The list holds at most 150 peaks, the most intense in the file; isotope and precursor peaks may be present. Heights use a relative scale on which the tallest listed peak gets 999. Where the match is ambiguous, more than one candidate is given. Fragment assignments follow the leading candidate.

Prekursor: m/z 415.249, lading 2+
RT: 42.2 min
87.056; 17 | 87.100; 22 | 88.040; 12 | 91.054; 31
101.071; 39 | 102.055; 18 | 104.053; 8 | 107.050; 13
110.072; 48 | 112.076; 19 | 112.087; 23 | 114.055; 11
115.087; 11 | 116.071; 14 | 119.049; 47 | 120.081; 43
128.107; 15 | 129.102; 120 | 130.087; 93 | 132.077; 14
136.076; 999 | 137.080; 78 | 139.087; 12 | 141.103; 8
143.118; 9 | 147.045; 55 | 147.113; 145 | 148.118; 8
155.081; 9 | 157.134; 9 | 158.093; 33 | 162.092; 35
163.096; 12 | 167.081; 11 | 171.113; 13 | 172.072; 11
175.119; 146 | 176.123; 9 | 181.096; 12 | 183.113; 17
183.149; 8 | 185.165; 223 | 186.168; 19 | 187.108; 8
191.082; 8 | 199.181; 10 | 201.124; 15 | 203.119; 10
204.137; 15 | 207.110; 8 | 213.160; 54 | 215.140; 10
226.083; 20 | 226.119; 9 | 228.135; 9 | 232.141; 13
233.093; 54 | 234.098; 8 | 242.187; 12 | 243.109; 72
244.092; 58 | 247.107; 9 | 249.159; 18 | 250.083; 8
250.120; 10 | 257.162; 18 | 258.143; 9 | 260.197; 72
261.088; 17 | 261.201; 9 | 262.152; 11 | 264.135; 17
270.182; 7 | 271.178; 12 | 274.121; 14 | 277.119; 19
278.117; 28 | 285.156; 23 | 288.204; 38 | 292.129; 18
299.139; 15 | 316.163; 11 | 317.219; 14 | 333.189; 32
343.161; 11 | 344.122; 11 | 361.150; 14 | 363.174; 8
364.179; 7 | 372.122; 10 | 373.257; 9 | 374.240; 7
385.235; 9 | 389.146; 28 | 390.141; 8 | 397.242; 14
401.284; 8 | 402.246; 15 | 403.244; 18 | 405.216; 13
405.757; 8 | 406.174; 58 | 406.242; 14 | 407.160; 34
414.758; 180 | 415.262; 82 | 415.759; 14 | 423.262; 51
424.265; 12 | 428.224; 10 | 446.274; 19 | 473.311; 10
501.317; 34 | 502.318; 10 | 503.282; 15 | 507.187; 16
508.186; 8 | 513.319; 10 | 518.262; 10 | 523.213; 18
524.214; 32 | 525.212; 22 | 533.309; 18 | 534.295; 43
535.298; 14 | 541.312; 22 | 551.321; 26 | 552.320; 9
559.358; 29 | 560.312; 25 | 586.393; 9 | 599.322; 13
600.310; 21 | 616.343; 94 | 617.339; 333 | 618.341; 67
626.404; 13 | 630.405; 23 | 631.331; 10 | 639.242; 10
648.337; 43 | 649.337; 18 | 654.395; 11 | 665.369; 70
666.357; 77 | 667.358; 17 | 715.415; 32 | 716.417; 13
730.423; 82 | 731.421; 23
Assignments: 175.119: y1 | 262.152: y2 | 333.189: y3 | 446.274: y4 | 560.312: y5 | 617.339: y6 | 730.423: y7 | 213.160: b2 | 270.182: b3 | 158.093: y1-NH3 | 316.163: y3-NH3 | 599.322: y6-H2O | 600.310: y6-NH3 | 551.321: b6-NH3 | 185.165: a2 | 242.187: a3 | 406.242: p-H2O++ | 285.156: int LGN | 87.056: imm(N) | 112.087: imm(R-NH3) | 176.123: y1 isotope | 186.168: a2 isotope | 552.320: b6-NH3 isotope | 618.341: y6 isotope | 731.421: y7 isotope
Peptide call: VLGNIASR, probability 0.99
Calculated monoisotopic mass: 828.4818 Da
Matched intensity: 23%
Cleavages seen: 7 of 7
Species: Bombyx mori
Stretches of unproven order: none

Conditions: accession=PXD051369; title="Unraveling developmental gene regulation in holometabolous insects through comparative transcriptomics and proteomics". In terms of species, the sample is from Bombyx mori. Sample conditions: material: whole animal; time: pupa, day 3 post-pupation; stage: pupa. The digest was prepared with trypsin. The instrument was Orbitrap Exploris 480, and the fragmentation method was HCD.